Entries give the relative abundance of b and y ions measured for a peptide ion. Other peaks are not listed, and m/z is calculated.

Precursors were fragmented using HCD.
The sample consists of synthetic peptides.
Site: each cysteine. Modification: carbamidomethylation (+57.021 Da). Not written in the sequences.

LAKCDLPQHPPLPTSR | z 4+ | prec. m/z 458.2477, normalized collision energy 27
1063.535 / 4 b9
1032.558 / 1 y9
926.476 / 3 b8
904.500 / 5 y8
767.441 / 55 y7
759.380 / 9 y13++
701.365 / 11 b6
685.866 / 20 b12++
679.365 / 3 y12++
670.388 / 14 y6
629.324 / 13 b11++
621.851 / 4 y11++
588.281 / 55 b5
580.798 / 30 b10++
572.966 / 22 y15+++
565.309 / 86 y10++
549.287 / 10 y14+++
532.271 / 29 b9++
516.783 / 2 y9++
506.589 / 1 y13+++
473.254 / 3 b4
463.742 / 2 b8++
460.251 / 100 y4
452.754 / 21 y8++
387.534 / 8 b10+++
384.224 / 40 y7++
377.209 / 18 y10+++
363.199 / 18 y3
355.183 / 1 b9+++
351.186 / 11 b6++
313.223 / 2 b3
294.644 / 16 b5++
262.151 / 5 y2
230.629 / 38 y4++
185.128 / 22 b2
175.119 / 9 y1

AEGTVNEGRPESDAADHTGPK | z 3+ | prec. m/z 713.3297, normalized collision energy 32
998.454 / 9 y10
969.451 / 100 y19++
940.940 / 11 y18++
890.416 / 49 y17++
840.882 / 98 y16++
783.861 / 17 y15++
719.339 / 41 y14++
612.778 / 12 y12++
539.294 / 26 y5
359.156 / 10 b4
301.187 / 13 y3
258.108 / 13 b3
201.087 / 44 b2
147.113 / 4 y1

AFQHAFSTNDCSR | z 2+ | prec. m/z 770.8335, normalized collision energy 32
1322.554 / 4 y11
1194.496 / 44 y10
1119.485 / 2 b10
1057.437 / 100 y9
986.400 / 99 y8
839.331 / 51 y7
789.368 / 2 b7
752.299 / 14 y6
735.315 / 6 y12++
702.336 / 9 b6
661.781 / 3 y11++
651.252 / 8 y5
597.751 / 42 y10++
555.267 / 28 b5
537.209 / 5 y4
484.230 / 23 b4
422.182 / 27 y3
347.171 / 11 b3
262.151 / 4 y2
219.113 / 11 b2
175.119 / 7 y1

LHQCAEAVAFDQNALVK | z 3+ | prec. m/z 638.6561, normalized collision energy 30
1104.605 / 7 y10
1005.536 / 51 y9
980.462 / 21 b9
934.499 / 74 y8
909.425 / 40 b8
810.356 / 100 b7
787.431 / 64 y7
739.319 / 30 b6
672.404 / 26 y6
610.277 / 15 b5
544.345 / 11 y5
539.240 / 8 b4
467.753 / 15 y8++
455.216 / 18 b8++
430.302 / 4 y4
405.682 / 37 b7++
394.219 / 4 y7++
379.209 / 7 b3
370.163 / 15 b6++
359.265 / 8 y3
305.642 / 4 b5++
251.150 / 11 b2
246.181 / 15 y2
147.113 / 39 y1

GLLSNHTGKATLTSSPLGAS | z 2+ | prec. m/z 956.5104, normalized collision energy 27
1468.775 / 27 b15
1294.711 / 10 b13
1193.664 / 24 b12
1189.642 / 6 y13
1080.580 / 5 b11
979.532 / 7 b10
908.495 / 6 b9
903.989 / 85 b19++
868.471 / 29 b18++
839.960 / 44 b17++
832.441 / 4 y9
814.916 / 6 y17++
783.418 / 11 b16++
734.891 / 16 b15++
723.378 / 12 b7
719.357 / 13 y8
622.331 / 5 b6
618.309 / 11 y7
531.277 / 23 y6
444.245 / 100 y5

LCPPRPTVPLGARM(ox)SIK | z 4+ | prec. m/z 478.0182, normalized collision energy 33
988.561 / 5 y9
891.508 / 3 y8
825.434 / 1 b15++
778.424 / 9 y7
769.945 / 7 y14++
721.403 / 1 y6
650.365 / 1 y5
643.368 / 3 y12++
599.327 / 11 y16+++
545.984 / 100 y15+++
544.318 / 1 y10++
513.633 / 6 y14+++
494.784 / 15 y9++
481.282 / 1 y13+++
446.258 / 1 y8++
429.248 / 1 y12+++
389.716 / 2 y7++
330.192 / 1 y9+++
274.122 / 16 b2
260.197 / 2 y2
147.113 / 13 y1

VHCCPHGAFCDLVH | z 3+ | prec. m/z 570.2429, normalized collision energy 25
1152.526 / 4 y10
918.414 / 13 y8
861.392 / 3 y7
805.326 / 8 y13++
790.355 / 4 y6
777.326 / 28 b13++
736.797 / 100 y12++
727.792 / 47 b12++
671.250 / 41 b11++
656.782 / 6 y11++
643.287 / 3 y5
613.736 / 3 b10++
576.766 / 7 y10++
557.196 / 2 b4
533.721 / 4 b9++
528.240 / 5 y9++
460.187 / 8 b8++
424.668 / 4 b7++
397.165 / 5 b3
396.157 / 11 b6++
368.229 / 4 y3
255.145 / 7 y2
237.135 / 46 b2
156.077 / 76 y1

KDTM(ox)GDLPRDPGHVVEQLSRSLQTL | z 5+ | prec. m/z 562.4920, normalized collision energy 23
859.434 / 28 b23+++
816.748 / 41 b22+++
779.053 / 9 b21+++
768.367 / 7 b14++
718.833 / 12 b13++
668.998 / 12 b18+++
664.261 / 12 b6
631.304 / 44 b17+++
588.618 / 27 b16+++
573.266 / 100 b10++
545.603 / 22 b15+++
512.581 / 25 b14+++
479.558 / 19 b13+++
361.208 / 4 y3
244.129 / 2 b2
233.150 / 94 y2
132.102 / 93 y1